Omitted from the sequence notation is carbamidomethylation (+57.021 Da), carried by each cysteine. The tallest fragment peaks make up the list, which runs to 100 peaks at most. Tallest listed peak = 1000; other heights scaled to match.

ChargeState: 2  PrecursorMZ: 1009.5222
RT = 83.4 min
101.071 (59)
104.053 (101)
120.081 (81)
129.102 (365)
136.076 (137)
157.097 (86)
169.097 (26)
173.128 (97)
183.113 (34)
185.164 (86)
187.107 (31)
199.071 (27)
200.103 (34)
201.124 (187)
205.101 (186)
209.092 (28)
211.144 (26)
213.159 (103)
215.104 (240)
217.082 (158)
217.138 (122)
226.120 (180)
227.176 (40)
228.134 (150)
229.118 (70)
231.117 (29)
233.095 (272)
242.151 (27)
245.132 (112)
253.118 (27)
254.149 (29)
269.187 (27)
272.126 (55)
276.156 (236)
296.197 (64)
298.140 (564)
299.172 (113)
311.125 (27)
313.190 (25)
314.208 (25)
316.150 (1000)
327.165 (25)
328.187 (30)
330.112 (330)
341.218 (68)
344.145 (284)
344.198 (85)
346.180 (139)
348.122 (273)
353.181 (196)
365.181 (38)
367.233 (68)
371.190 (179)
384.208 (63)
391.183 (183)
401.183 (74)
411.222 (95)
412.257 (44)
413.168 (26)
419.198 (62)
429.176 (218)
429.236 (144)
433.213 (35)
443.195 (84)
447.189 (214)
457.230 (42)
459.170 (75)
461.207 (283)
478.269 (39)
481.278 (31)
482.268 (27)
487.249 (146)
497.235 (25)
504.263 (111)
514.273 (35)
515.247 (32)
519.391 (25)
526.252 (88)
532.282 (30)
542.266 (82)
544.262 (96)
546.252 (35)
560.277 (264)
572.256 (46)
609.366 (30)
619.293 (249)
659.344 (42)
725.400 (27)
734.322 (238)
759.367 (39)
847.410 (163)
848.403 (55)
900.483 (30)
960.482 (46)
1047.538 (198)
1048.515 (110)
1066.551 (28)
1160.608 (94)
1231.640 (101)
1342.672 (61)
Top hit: VDTMIVQAISLLDDLDKE, probability 99%
PTMs: none
Elemental formula: C87H148N20O32S
Theoretical neutral mass: 2017.0289 Da
Share of listed intensity explained: 71%
Bond coverage: 14 of 17
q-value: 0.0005
Source protein: Nucleolar protein 58 (Nop58, Q6DFW4)
Location: 158-175
Observed mass: 2017.030 Da
Specificity: one end was not made by the enzyme
Explained peaks:
276.16: y2
391.18: y3
504.26: y4
619.29: y5
734.32: y6
847.41: y7
960.48: y8
1160.61: y10
1231.64: y11
215.10: b2
316.15: b3
447.19: b4
560.28: b5
659.34: b6
1342.67: y12-NH3
298.14: b3-H2O
429.18: b4-H2O
542.27: b5-H2O
187.11: a2
419.20: a4
532.28: a5
173.13: internal IS-CO
183.11: internal IS-H2O
185.16: internal IV-CO
199.07: internal DT-H2O
200.10: internal QA
201.12: internal IS
205.10: internal TM-CO
213.16: internal IV
217.08: internal DT
217.14: internal MI-CO
227.18: internal LL
228.13: internal VQ
229.12: internal LD
233.10: internal TM
245.13: internal MI
296.20: internal ISL-H2O
299.17: internal VQA
314.21: internal ISL
330.11: internal DTM-H2O
341.22: internal IVQ
344.15: internal LDD
344.20: internal MIV
346.18: internal TMI
348.12: internal DTM
412.26: internal IVQA
429.24: internal SLLD
457.23: internal LLDD
459.17: internal DDLD
461.21: internal DTMI
101.07: imm Q
104.05: imm M

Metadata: This one is from Mus musculus. The protein sample was treated with trypsin for digestion. The mass spectrometer was Q Exactive HF.